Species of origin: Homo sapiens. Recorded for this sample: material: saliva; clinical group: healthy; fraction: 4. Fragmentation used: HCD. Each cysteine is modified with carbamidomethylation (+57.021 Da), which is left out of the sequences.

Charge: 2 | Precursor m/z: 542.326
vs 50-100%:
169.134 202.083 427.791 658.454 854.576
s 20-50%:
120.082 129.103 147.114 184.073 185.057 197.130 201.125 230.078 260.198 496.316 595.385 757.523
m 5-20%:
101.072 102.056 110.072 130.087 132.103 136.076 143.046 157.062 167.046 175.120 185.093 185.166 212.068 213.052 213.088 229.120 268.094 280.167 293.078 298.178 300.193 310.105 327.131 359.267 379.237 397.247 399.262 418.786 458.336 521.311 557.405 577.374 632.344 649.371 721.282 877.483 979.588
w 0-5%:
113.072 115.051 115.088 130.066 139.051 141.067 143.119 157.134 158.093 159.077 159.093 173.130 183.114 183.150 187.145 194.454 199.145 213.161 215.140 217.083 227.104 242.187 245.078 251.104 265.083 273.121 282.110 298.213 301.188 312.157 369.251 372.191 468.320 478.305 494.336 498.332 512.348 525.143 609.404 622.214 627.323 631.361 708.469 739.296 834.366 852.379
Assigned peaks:
mz,ion
147.11,y1 +K
260.20,y2 +L
359.27,y3 +V
458.34,y4 +V
557.41,y5 +V
658.45,y6 +T
757.52,y7 +V
854.58,y8 +P
427.79,y8++
230.08,b2 +ND
327.13,b3 +P
129.10,y1-H2O
130.09,y1-NH3
242.19,y2-H2O
418.79,y8-H2O++
212.07,b2-H2O
213.05,b2-NH3
310.11,b3-NH3
202.08,a2
169.13,internal-PV-CO
173.13,internal-VT-CO
183.11,internal-VT-H2O
185.09,internal-DP-CO
185.17,internal-VL-CO
197.13,internal-PV
199.15,internal-VV
201.13,internal-VT
213.09,internal-DP
213.16,internal-VL
280.17,internal-PVT-H2O
298.18,internal-PVT
298.21,internal-VVV
300.19,internal-VTV
312.16,internal-DPV
397.25,internal-PVTV
399.26,internal-VTVV
496.32,internal-PVTVV
595.39,internal-PVTVVV
Plausible peptides: {"NDPVTVVVLK": "near certain"}
Elemental formula: C49H86N12O15; Theoretical neutral mass: 1082.6336 Da; Share of listed intensity explained: 69%; Observed mass: 1082.637 Da; Order not fixed by the main ion series: N1-D2